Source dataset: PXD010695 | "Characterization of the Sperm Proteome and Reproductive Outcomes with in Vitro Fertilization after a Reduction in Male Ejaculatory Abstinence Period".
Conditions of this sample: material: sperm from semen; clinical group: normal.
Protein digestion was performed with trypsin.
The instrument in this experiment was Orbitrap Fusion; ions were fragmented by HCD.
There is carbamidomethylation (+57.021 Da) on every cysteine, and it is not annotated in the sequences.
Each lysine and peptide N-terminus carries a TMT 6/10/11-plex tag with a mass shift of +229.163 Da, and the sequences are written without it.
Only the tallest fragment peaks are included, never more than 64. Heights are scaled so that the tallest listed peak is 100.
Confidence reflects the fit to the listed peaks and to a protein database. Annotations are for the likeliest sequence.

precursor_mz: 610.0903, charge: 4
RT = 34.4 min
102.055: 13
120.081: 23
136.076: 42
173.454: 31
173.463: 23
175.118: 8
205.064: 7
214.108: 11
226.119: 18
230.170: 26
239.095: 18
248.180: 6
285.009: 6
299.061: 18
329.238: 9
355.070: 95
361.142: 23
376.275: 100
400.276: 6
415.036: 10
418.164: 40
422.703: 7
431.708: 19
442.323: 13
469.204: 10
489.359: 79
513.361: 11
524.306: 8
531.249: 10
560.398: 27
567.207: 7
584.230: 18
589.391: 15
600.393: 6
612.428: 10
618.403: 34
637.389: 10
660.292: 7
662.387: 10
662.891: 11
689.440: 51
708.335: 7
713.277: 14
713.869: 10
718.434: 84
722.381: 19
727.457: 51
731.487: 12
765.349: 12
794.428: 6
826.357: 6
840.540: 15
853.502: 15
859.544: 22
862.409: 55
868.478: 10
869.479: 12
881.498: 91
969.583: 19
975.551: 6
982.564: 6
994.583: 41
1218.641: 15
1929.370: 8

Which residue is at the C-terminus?
K, that is, lysine.

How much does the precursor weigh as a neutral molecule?
The calculation (m/z − 1.00728) × 4 returns 2436.332 Da.

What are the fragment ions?
| m/z | ion |
|---|---|
| 102.055 | immonium E |
| 120.081 | immonium F |
| 136.076 | immonium Y |
| 226.119 | internal PQ |
| 230.170 | cleaved tag |
| 329.238 | b1 |
| 376.275 | y1 |
| 442.323 | b2 |
| 469.204 | internal PQNE |
| 489.359 | y2 |
| 584.230 | internal PQNED |
| 589.391 | b3 |
| 600.393 | y3-H2O |
| 618.403 | y3 |
| 713.277 | internal PQNEDE |
| 713.869 | y10-NH3²⁺ |
| 718.434 | b4 |
| 722.381 | y10²⁺ |
| 731.487 | y4 |
| 853.502 | a5 |
| 881.498 | b5 |
| 975.551 | y6 |
| 994.583 | b6 |
| 1218.641 | y8 |

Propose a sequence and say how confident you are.
VLFEYIPQNEDELELK, very strong

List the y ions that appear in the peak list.
y1, y2, y3, y4, y6, y8 and y10.

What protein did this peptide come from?
CD2-associated protein (CD2AP, Q9Y5K6), residues 115 to 130.

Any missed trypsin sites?
The peptide contains none.